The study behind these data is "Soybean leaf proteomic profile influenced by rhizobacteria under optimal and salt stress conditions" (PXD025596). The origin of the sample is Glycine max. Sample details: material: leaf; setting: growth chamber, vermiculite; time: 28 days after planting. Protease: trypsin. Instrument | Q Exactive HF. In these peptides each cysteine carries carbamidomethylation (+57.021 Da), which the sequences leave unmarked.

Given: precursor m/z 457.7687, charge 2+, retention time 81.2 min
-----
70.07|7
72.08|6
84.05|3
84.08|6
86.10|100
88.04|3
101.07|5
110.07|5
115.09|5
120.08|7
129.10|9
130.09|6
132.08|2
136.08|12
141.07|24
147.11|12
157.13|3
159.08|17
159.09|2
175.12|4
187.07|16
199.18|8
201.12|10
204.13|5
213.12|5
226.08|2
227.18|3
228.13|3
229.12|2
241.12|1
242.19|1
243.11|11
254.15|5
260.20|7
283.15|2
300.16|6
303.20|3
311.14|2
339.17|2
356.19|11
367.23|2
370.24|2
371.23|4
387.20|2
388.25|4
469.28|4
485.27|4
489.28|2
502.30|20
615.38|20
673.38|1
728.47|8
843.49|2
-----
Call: ADLLNQLK
Certainty: 99%
Modifications: none
Error: -0.5 ppm
Intensity explained: 73%
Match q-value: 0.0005
Protein: 60S ribosomal protein L35 (LOC100305671, C6SW56)
Protein positions: 15-22
Neutral mass: 913.523 Da
Peak assignments:
imm Q-NH3: 84.05
imm K-NH3: 84.08
imm L/I: 86.10
imm D: 88.04
imm Q: 101.07
y1-H2O: 129.10
y1-NH3: 130.09
y1: 147.11
a2: 159.08
b2: 187.07
internal LL-CO: 199.18
internal DL-CO: 201.12
internal LL: 227.18
internal LN: 228.13
internal DL: 229.12
y2-H2O: 242.19
internal NQ: 243.11
y2: 260.20
b3: 300.16
internal LNQ: 356.19
y3-H2O: 370.24
y3-NH3: 371.23
y3: 388.25
internal LLNQ: 469.28
y4-NH3: 485.27
y4: 502.30
y5: 615.38
y6: 728.47
y7: 843.49